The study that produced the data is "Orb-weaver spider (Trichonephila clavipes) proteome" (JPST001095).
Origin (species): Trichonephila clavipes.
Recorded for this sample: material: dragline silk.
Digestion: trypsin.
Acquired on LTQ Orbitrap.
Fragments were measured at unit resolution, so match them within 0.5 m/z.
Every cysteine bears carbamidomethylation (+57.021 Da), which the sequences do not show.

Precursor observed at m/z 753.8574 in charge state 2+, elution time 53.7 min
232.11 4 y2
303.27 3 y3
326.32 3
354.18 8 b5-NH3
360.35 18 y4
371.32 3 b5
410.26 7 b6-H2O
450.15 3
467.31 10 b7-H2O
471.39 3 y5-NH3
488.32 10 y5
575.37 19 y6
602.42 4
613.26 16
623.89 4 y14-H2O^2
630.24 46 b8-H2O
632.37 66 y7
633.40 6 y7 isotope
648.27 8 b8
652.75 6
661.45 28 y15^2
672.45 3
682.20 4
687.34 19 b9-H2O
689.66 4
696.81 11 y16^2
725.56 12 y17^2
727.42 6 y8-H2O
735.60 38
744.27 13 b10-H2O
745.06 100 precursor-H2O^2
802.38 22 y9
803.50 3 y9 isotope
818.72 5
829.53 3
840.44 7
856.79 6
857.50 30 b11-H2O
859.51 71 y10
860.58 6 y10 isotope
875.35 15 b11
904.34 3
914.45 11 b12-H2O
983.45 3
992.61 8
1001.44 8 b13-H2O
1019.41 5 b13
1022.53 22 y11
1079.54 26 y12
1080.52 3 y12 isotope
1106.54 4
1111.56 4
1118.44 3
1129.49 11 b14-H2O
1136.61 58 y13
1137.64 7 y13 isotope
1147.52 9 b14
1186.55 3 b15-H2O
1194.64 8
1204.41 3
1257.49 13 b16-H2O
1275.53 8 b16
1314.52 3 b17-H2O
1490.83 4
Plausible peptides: {"GGAGQGGYGGLGSQGAGR": "high"}
Mods: none; Molecular formula: C60H95N23O23; Calculated mass: 1505.6971 Da; Precursor error: +2.1 ppm; Measured neutral mass: 1505.700 Da